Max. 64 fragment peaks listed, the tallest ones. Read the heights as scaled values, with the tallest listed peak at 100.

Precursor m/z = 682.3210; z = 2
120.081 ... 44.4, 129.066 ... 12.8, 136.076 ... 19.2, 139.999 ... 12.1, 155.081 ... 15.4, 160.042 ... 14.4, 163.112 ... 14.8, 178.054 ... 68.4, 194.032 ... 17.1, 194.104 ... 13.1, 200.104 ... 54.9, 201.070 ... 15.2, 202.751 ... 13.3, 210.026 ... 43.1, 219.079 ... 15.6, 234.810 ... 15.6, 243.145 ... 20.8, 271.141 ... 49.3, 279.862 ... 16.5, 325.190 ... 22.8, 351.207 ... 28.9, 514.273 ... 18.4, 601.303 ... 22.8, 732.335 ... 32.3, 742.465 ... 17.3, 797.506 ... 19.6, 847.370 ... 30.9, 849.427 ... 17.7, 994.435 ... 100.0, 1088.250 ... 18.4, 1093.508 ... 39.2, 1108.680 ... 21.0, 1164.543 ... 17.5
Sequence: GAAAVFDMSYFGK
Est. probability: 0.99
PTMs: none
Molecular formula: C63H90N14O18S
Mass error: -0.3 ppm
Share of listed intensity explained: 59%
Bonds covered: 9 of 12
Source protein: Sarcosine dehydrogenase, mitochondrial (SARDH, Q9UL12)
Protein positions: 566-578
Species: Homo sapiens
Observed mass: 1362.627 Da
Order not fixed by the main ion series: G1-A2, F11-K13
Annotation:
y8	994.44
b3	200.10
b4	271.14
F immonium	120.08
y9	1093.51
y6	732.34
y7	847.37
y3	351.21
y5	601.30
a4	243.15
Y immonium	136.08
y4	514.27
y10	1164.54
internal-MS	219.08
internal-MS-H2O	201.07
b2	129.07

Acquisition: Organism(s): Homo sapiens. Sample details: strain: Huh7.5; material: hepatoma cells; treatment: transfected with eYFP-ATZ; extract: GFP-Trap pull-down of eYFP-ATZ. Proteins were cut into peptides with trypsin. The fragmentation method was HCD.